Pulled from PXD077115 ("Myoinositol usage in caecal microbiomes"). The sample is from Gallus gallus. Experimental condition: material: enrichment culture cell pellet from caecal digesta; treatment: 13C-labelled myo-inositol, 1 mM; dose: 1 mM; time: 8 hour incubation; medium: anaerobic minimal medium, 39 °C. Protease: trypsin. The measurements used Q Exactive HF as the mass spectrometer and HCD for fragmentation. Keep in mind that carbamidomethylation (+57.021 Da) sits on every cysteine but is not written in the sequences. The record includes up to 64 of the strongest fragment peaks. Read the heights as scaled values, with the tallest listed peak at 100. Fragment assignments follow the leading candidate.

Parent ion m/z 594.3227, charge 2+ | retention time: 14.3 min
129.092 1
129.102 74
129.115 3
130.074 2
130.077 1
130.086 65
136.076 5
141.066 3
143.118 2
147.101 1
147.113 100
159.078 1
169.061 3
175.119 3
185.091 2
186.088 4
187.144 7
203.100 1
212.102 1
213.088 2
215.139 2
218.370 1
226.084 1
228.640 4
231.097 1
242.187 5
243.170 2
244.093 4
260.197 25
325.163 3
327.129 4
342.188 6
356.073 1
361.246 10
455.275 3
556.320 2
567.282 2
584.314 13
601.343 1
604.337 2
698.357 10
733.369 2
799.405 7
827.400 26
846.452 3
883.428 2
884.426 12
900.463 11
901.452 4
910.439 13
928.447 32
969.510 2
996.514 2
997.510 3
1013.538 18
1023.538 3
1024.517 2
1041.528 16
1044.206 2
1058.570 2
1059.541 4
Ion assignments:
y1: 147.113
y2: 260.197
y3: 361.246
y5: 604.337
y6: 733.369
y7: 846.452
b2: 186.088
b3: 342.188
b4: 455.275
b5: 584.314
b6: 698.357
b7: 827.400
b8: 928.447
b9: 1041.528
y1-H2O: 129.102
y1-NH3: 130.086
y2-H2O: 242.187
y2-NH3: 243.170
b2-NH3: 169.061
b3-NH3: 325.163
b5-NH3: 567.282
b8-H2O: 910.439
b9-NH3: 1024.517
a5: 556.320
a7: 799.405
a9: 1013.538
int(TL-CO): 187.144
int(ET-CO): 203.100
int(ET-H2O): 213.088
int(TL): 215.139
int(EN-H2O): 226.084
int(ET): 231.097
int(EN): 244.093
imm(R): 129.115
Peptide matches:
* ANRLENETLK - firm, 99%
Mods: none
Chemical formula: C49H86N16O18
Mass error: +0.2 ppm
Explained intensity: 85%
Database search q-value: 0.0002
Measured neutral mass: 1186.631 Da
Stretches of unproven order: A1-N2